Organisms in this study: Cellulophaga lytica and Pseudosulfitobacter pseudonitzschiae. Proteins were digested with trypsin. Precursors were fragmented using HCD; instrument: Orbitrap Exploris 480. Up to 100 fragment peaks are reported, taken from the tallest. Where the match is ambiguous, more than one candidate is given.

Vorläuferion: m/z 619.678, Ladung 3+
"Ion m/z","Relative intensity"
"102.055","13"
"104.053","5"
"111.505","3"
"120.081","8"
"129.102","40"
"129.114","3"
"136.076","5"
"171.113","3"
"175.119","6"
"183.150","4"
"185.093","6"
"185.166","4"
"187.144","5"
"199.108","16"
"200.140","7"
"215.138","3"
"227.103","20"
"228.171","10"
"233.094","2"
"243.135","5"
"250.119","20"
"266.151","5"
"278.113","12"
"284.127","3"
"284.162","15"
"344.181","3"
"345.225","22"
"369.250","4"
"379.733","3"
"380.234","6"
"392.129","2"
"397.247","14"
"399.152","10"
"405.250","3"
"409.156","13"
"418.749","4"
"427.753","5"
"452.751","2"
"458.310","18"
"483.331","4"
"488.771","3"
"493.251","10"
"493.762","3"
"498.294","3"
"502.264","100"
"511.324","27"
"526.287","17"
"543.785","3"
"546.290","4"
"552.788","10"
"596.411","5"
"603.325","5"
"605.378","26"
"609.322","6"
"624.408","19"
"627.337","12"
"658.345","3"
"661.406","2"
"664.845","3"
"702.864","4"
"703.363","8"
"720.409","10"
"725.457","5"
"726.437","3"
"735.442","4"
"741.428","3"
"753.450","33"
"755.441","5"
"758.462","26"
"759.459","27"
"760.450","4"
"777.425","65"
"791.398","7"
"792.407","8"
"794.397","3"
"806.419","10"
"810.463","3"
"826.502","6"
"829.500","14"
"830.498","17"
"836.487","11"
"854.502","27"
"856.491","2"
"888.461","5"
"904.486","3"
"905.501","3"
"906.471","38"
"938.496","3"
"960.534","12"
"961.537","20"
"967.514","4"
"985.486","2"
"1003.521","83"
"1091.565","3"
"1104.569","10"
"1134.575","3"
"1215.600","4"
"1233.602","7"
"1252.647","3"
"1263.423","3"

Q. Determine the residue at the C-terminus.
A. Arginine (R).

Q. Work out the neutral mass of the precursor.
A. The expression (m/z − 1.00728) × 3 evaluates to 1856.012 Da.

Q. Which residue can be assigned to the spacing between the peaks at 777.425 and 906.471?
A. A residue mass of 129.043, that of glutamate (E), matches the observed gap of 129.046.

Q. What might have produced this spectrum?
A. {"KVPSVIETPEGDFIGIR": "99%"}

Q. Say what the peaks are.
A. 102.06 -> E immonium | 120.08 -> F immonium | 129.11 -> R immonium | 171.11 -> internal-IG | 175.12 -> y1+ | 185.09 -> internal-PS | 199.11 -> internal-TP | 215.14 -> internal-IE-CO | 227.10 -> internal-PE | 228.17 -> b2+ | 243.14 -> internal-IE | 266.15 -> internal-VPS-H2O | 284.16 -> internal-VPS | 344.18 -> internal-IET | 345.23 -> y3+ | 397.25 -> internal-PSVI | 399.15 -> internal-PEGD | 418.75 -> b8-H2O++ | 427.75 -> b8++ | 458.31 -> y4+ | 483.33 -> a5+ | 502.26 -> y9++ | 511.32 -> b5+ | 526.29 -> internal-PSVIE | 543.79 -> y10-H2O++ | 552.79 -> y10++ | 596.41 -> a6+ | 605.38 -> y5+ | 624.41 -> b6+ | 627.34 -> internal-PSVIET | 664.85 -> y12-H2O++ | 720.41 -> y6+ | 725.46 -> a7+ | 735.44 -> b7-H2O+ | 753.45 -> b7+ | 777.43 -> y7+ | 806.42 -> y15-H2O++ | 826.50 -> a8+ | 836.49 -> b8-H2O+ | 854.50 -> b8+ | 888.46 -> y8-H2O+ | 906.47 -> y8+ | 1003.52 -> y9+ | 1104.57 -> y10+ | 1215.60 -> y11-H2O+ | 1233.60 -> y11+ | 1252.65 -> b12+

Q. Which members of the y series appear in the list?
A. y1, y3, y4, y5, y6, y7, y8, y9, y10 and y11.

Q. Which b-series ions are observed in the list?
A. b2, b5, b6, b7, b8 and b12.

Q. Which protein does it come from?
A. Dihydrolipoamide acetyltransferase component of pyruvate dehydrogenase complex (Celly_0487, F0R9Z3, Cellulophaga lytica), residues 392 to 408.

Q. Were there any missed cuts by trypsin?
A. Cleavage did not occur after K1; the total is 1.